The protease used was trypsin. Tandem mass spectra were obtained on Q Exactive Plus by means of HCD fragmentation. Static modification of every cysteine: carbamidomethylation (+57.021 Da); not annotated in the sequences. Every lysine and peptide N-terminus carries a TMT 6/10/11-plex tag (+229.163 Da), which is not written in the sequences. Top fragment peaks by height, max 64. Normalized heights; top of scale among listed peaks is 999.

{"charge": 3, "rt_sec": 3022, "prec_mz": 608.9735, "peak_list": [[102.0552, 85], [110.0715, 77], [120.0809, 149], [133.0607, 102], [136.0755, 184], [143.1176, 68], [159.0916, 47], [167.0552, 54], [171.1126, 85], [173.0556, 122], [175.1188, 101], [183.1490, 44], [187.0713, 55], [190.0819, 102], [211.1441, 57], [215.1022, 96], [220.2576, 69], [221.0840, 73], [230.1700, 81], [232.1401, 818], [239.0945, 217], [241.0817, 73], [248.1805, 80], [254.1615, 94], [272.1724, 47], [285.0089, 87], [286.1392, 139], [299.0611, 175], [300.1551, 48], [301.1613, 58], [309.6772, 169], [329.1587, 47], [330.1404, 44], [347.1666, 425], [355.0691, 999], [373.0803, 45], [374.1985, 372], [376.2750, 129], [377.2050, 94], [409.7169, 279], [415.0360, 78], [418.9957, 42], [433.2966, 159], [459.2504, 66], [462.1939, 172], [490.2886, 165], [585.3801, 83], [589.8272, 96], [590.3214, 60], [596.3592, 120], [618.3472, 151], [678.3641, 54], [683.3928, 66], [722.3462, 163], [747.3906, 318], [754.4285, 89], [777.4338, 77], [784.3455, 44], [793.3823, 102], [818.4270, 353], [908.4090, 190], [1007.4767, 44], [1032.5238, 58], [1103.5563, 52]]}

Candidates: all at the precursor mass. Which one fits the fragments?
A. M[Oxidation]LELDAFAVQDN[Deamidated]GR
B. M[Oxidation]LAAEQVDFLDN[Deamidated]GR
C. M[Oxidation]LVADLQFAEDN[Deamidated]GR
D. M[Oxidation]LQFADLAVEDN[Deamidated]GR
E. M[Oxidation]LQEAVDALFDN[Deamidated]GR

E (M[Oxidation]LQEAVDALFDN[Deamidated]GR).

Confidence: 0.99
What each peak is: 175.1188 [y1]; 232.1401 [y2]; 347.1666 [y3]; 462.1939 [y4]; 722.3462 [y6]; 793.3823 [y7]; 908.4090 [y8]; 1007.4767 [y9]; 377.2050 [b1]; 490.2886 [b2]; 618.3472 [b3]; 747.3906 [b4]; 818.4270 [b5]; 1032.5238 [b7]; 1103.5563 [b8]; 329.1587 [y3-H2O]; 330.1404 [y3-NH3]; 683.3928 [b4-CH4SO]; 754.4285 [b5-CH4SO]; 286.1392 [int(AVD)]; 300.1551 [int(EAV)]; 102.0552 [Imm-E]; 120.0809 [Imm-F]; 230.1700 [cleaved tag]